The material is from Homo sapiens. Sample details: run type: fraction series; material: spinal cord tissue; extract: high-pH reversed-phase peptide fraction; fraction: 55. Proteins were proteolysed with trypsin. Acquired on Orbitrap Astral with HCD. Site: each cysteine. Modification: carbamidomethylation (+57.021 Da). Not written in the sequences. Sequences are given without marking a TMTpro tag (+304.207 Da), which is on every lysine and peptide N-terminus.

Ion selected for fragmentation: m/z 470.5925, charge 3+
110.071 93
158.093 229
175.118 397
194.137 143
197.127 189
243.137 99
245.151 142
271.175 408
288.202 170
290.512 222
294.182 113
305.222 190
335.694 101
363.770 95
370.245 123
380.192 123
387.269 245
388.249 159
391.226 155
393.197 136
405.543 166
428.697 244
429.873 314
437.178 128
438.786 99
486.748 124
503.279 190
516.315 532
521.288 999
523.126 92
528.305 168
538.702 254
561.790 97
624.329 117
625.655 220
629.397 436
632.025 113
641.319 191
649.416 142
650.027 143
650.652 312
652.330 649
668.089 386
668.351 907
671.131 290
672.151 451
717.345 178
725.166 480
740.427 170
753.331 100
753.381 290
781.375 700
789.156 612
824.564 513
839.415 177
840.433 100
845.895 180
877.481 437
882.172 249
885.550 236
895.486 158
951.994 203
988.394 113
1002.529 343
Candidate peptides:
  TDMELEVLR, 99%
Elemental formula: C54[13C]7H105N13[15N]2O20S
Calculated monoisotopic mass: 1408.7557 Da
Measured neutral mass: 1408.756 Da
Residues whose order the peaks leave open: T1-D2
Identified fragments:
y1-NH3: 158.09
y1: 175.12
y3 2+: 194.14
y2-NH3: 271.18
y2: 288.20
y3-NH3: 370.25
y3: 387.27
b2-H2O: 503.28
y4: 516.32
b2: 521.29
a3: 624.33
y5: 629.40
b3: 652.33
y6-H2O: 740.43
a4: 753.38
b4: 781.38